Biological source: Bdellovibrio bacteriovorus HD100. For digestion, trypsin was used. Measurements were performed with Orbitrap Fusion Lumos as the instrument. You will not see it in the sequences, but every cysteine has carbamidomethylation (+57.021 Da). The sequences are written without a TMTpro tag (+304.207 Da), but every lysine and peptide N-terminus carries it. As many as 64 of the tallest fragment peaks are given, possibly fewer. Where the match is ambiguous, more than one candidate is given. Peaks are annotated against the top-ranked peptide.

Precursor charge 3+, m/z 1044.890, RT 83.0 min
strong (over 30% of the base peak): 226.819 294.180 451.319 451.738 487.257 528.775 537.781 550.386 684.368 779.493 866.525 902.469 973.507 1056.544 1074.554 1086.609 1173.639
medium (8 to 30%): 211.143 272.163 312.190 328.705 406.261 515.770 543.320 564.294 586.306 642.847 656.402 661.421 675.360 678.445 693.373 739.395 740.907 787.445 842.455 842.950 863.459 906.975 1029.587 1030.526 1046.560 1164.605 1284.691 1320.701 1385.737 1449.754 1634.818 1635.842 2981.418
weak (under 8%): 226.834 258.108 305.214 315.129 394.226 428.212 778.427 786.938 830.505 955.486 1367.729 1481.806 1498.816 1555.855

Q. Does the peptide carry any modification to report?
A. The answer is no.

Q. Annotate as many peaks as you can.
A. y1 = 451.319, y2 = 550.386, y3 = 678.445, y4 = 779.493, y5 = 866.525, y6 = 1029.587, y7 = 1086.609, y8 = 1173.639, y9 = 1320.701, y10 = 1449.754, y12 = 1634.818, b1 = 406.261, b2 = 543.320, b2++ = 272.163, b3 = 656.402, b3++ = 328.705, b4 = 787.445, b4++ = 394.226, b5 = 902.469, b5++ = 451.738, b6 = 973.507, b6++ = 487.257, b7 = 1074.554, b7++ = 537.781, b8++ = 586.306, b9 = 1284.691, b9++ = 642.847, b10 = 1385.737, b10++ = 693.373, b11 = 1498.816, b12 = 1555.855, b12++ = 778.427, b13++ = 842.455, b14++ = 906.975, y3-NH3 = 661.421, y19-H2O++ = 1164.605, b7-H2O = 1056.544, b7-H2O++ = 528.775, b10-H2O = 1367.729, b10-H2O++ = 684.368, b11-H2O++ = 740.907, a7 = 1046.560, PL internal = 211.143, QE internal = 258.108, TPL-H2O internal = 294.180, TPL internal = 312.190, GQE internal = 315.129, LGQE internal = 428.212, tag ion = 305.214, b13++ isotope = 842.950

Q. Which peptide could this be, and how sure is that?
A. THLMDATPLTLGQEFSGYSTQVK
Chance of being right: 99%

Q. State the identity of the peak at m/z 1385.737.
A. The signal at m/z 1385.737 is annotated b10: the first 10 residues (THLMDATPLT), charge 1+.

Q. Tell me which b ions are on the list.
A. b1, b2, b3, b4, b5, b6, b7, b8, b9, b10, b11, b12, b13 and b14.

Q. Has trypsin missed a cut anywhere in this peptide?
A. No missed cleavages.